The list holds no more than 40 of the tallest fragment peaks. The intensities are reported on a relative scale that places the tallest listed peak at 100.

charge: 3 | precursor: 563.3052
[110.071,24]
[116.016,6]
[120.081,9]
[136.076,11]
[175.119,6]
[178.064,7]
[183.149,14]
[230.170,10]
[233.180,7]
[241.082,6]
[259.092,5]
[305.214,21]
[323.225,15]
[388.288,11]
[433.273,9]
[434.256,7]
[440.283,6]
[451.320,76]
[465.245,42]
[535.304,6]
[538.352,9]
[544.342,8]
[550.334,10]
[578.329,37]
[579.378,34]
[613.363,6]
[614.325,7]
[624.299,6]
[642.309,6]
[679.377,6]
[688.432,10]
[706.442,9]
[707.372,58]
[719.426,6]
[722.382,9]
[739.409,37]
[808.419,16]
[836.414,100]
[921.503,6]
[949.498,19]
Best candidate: [+304.2071]-C[+57.0215]IEELC[+57.0215]QK[+304.2071]
Probability: 99%
Modifications: a TMTpro tag on the N-terminus, carbamidomethylation on C1, carbamidomethylation on C6 and a TMTpro tag on K8 | Elemental formula: C59[13C]14H124N14[15N]4O22S2 | Calculated monoisotopic mass: 1686.8930 Da | Error: +0.5 ppm | Measured neutral mass: 1686.894 Da | Residues the ladder does not order: none
Annotated peaks: y1 451.32 | y2 579.38 | y3 739.41 | b1 465.25 | b2 578.33 | b3 707.37 | b4 836.41 | b5 949.50 | y3-NH3 722.38 | a2 550.33 | a3 679.38 | a4 808.42 | a5 921.50 | int. EE-H2O 241.08 | int. EE 259.09 | tag ion 305.21

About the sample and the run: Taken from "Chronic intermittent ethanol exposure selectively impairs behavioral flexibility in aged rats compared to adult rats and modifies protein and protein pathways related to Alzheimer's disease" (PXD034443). Sample: Rattus norvegicus. Sample conditions: material: hippocampus; time: aged (70 weeks old at start); tmt mix: ethanol gavage and water gavage rats; fraction: 24. For digestion, trypsin was used. Instrument | Q Exactive HF.